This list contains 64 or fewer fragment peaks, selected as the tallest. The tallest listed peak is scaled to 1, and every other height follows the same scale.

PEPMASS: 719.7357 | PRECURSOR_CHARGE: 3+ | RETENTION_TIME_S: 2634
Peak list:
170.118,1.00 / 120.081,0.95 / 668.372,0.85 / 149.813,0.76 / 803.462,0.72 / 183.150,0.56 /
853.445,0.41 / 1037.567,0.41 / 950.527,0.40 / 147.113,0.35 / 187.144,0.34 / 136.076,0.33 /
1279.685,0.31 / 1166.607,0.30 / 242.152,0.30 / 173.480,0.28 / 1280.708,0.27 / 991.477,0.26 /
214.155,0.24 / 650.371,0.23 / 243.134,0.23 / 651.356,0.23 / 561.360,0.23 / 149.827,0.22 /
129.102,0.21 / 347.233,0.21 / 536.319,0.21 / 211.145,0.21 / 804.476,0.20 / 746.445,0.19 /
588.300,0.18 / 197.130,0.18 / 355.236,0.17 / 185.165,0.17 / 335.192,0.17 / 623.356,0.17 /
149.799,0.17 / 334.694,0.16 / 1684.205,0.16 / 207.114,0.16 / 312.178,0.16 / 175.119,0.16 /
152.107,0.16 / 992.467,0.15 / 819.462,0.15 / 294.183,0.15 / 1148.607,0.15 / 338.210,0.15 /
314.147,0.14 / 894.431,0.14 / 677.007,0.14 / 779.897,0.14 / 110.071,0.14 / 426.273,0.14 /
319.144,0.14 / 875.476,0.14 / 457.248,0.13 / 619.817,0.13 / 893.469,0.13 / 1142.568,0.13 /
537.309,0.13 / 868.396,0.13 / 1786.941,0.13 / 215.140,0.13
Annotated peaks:
147.113 y1
347.233 y3
561.360 y4
746.445 y6
803.462 y7
950.527 y8
1037.567 y9
1166.607 y10
1279.685 y11
242.152 b2
355.236 b3
668.372 b6
129.102 y1-H2O
1148.607 y10-H2O
893.469 y16-NH3 2+
338.210 b3-NH3
536.319 b5-H2O
537.309 b5-NH3
650.371 b6-H2O
651.356 b6-NH3
214.155 a2
183.150 internal PI-CO
211.145 internal PI
215.140 internal LE-CO
243.134 internal LE
314.147 internal QAN
426.273 internal LLQA
120.081 F immonium
Best hit: QLLQANPILESFGNAK[+86.0368]TVK (very likely)
PTMs: hydroxyisobutyrylation on K16; Formula: C97H161N25O30; Monoisotopic mass: 2156.1841 Da; Explained intensity: 52%; Bond coverage: 12 of 18; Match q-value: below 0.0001

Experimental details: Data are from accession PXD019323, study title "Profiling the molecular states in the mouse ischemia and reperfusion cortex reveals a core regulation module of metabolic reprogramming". Taxon: Mus musculus. Cleaved with trypsin. Fragmentation was carried out by HCD, with Q Exactive Plus as the instrument.